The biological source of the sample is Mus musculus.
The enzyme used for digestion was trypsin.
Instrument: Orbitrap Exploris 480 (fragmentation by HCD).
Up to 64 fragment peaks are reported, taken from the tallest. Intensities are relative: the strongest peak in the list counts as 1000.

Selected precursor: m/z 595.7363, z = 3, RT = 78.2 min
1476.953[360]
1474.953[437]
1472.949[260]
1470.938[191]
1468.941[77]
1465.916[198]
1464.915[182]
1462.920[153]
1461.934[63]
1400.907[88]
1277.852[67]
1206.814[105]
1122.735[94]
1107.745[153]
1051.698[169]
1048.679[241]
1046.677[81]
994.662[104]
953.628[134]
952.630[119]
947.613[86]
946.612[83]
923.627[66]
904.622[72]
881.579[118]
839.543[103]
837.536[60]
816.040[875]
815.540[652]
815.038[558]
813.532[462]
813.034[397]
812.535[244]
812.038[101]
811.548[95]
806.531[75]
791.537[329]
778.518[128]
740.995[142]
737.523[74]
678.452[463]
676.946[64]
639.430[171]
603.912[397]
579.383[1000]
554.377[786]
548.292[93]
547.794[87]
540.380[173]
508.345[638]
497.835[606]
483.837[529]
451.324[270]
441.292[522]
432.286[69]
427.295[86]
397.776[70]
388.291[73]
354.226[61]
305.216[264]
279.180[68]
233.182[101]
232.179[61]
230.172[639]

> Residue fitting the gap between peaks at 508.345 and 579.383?
The spacing of 71.038 matches alanine (A), whose residue mass is 71.037.

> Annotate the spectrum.
* 451.32 = y(1) +K(+304.21)
* 508.35 = y(2) +G
* 579.38 = y(3) +A
* 678.45 = y(4) +V
* 791.54 = y(5) +L
* 904.62 = y(6) +I
* 1048.68 = y(8) +GS
* 737.52 = b(1) +(+304.21)-K(+304.21)
* 397.78 = b(2)^2+ +G
* 881.58 = b(3) +S
* 441.29 = b(3)^2+
* 994.66 = b(4) +I
* 497.84 = b(4)^2+
* 1107.75 = b(5) +L
* 554.38 = b(5)^2+
* 1206.81 = b(6) +V
* 603.91 = b(6)^2+
* 1277.85 = b(7) +A
* 639.43 = b(7)^2+
* 432.29 = b(3)-H2O^2+
* 305.22 = intact tag

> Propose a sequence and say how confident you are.
(+304.21)-K(+304.21)GSILVAGK(+304.21)
Match confidence: 0.99

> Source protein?
Translation initiation factor IF-2, mitochondrial (Mtif2, Q91YJ5), residues 383 to 391.

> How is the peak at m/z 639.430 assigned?
That's b(7)^2+ at m/z 639.430, in other words the first 7 residues (KGSILVA), charge 2+.

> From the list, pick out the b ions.
b1, b2, b3, b4, b5, b6 and b7.

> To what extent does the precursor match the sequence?
That is an error of +9.2 ppm, since the calculated m/z is 595.7308.